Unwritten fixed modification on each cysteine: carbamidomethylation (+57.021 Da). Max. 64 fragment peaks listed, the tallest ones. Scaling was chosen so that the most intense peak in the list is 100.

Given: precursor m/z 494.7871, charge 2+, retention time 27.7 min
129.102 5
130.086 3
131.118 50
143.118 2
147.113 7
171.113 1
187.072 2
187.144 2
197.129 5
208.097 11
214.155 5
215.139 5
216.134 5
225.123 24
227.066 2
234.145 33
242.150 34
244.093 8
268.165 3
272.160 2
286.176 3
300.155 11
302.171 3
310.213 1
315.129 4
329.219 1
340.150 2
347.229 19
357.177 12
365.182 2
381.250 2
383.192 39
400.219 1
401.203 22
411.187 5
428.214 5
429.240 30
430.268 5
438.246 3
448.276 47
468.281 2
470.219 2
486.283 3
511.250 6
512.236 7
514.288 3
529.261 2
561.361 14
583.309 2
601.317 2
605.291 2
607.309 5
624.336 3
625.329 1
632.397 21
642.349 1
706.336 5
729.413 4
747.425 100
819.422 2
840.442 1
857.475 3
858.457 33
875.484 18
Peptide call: LQDAITISK
Match confidence: 0.99
Modifications: none; Theoretical neutral mass: 987.5601 Da; Matched intensity: 76%; Bonds covered: 8 of 8; Measured neutral mass: 987.560 Da
Annotation: 147.113 -> y1+ +K, 234.145 -> y2+ +S, 347.229 -> y3+ +I, 448.276 -> y4+ +T, 561.361 -> y5+ +I, 632.397 -> y6+ +A, 747.425 -> y7+ +D, 875.484 -> y8+ +Q, 438.246 -> y8++, 242.150 -> b2+ +LQ, 357.177 -> b3+ +D, 428.214 -> b4+ +A, 642.349 -> b6+ +IT, 129.102 -> y1-H2O+, 130.086 -> y1-NH3+, 216.134 -> y2-H2O+, 329.219 -> y3-H2O+, 430.268 -> y4-H2O+, 729.413 -> y7-H2O+, 857.475 -> y8-H2O+, 858.457 -> y8-NH3+, 429.240 -> y8-H2O++, 225.123 -> b2-NH3+, 340.150 -> b3-NH3+, 411.187 -> b4-NH3+, 624.336 -> b6-H2O+, 214.155 -> a2+, 400.219 -> a4+, 187.072 -> internal DA, 187.144 -> internal IT-CO, 197.129 -> internal IT-H2O, 215.139 -> internal IT, 244.093 -> internal QD, 268.165 -> internal AIT-H2O, 286.176 -> internal AIT, 300.155 -> internal DAI, 302.171 -> internal TIS, 315.129 -> internal QDA, 401.203 -> internal DAIT

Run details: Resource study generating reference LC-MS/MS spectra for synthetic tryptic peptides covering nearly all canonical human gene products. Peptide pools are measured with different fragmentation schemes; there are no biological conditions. Fragmentation was done with HCD. Origin: chemical peptide synthesis.